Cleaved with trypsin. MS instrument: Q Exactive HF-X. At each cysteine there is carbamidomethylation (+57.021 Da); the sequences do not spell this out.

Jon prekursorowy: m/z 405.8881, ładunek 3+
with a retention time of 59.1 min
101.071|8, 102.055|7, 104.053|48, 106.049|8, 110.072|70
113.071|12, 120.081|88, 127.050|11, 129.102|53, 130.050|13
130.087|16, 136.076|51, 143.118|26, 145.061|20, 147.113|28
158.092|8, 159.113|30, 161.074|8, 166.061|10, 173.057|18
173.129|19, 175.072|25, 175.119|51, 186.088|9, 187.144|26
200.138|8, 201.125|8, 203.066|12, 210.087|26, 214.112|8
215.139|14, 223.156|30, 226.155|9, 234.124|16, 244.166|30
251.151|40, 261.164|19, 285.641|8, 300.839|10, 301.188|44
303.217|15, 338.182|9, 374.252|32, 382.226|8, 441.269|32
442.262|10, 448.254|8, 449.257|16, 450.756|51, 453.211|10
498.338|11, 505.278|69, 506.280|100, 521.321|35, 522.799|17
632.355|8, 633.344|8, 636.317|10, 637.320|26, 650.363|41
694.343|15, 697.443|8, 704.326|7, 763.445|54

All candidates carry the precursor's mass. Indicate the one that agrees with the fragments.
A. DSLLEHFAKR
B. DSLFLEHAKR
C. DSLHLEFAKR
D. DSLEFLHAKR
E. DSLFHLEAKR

(C)

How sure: almost certain, 99%
Ion assignments: y1+ = 175.119, y2+ = 303.217, y3+ = 374.252, y4+ = 521.321, y4++ = 261.164, y5+ = 650.363, y6+ = 763.445, y6++ = 382.226, y7++ = 450.756, y7+++ = 300.839, b2+ = 203.066, b4+ = 453.211, y1-NH3+ = 158.092, y5-H2O+ = 632.355, a2+ = 175.072, int(SLH) = 338.182, Imm-E = 102.055, Imm-H = 110.072, Imm-F = 120.081